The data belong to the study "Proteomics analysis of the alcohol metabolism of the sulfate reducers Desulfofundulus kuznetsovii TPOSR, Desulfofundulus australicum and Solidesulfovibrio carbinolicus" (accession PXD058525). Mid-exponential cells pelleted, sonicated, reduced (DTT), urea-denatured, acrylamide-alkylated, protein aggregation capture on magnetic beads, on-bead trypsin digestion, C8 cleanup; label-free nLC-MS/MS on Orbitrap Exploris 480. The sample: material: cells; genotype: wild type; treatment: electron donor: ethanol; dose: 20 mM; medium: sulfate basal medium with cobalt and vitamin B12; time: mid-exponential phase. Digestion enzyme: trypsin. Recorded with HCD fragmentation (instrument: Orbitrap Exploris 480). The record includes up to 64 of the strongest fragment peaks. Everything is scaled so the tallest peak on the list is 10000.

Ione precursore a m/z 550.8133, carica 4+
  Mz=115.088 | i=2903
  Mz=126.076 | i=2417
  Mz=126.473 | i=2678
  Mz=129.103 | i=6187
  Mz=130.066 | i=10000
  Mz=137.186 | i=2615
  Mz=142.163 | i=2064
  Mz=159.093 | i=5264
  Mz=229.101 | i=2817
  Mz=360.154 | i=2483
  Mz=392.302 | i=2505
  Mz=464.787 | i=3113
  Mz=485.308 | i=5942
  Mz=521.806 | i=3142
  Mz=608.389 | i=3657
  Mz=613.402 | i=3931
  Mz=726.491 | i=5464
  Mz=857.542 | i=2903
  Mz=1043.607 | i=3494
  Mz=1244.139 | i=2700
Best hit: AAMKGWWTLLNAMIKPLQK (prob. 90%)
Theoretical neutral mass: 2199.2061 Da | Observed mass: 2199.224 Da
Ions assigned: 485.308 (y4) | 613.402 (y5) | 726.491 (y6) | 857.542 (y7) | 464.787 (y8²⁺) | 521.806 (y9²⁺) | 129.103 (y1-H2O) | 115.088 (a2) | 159.093 (imm. W)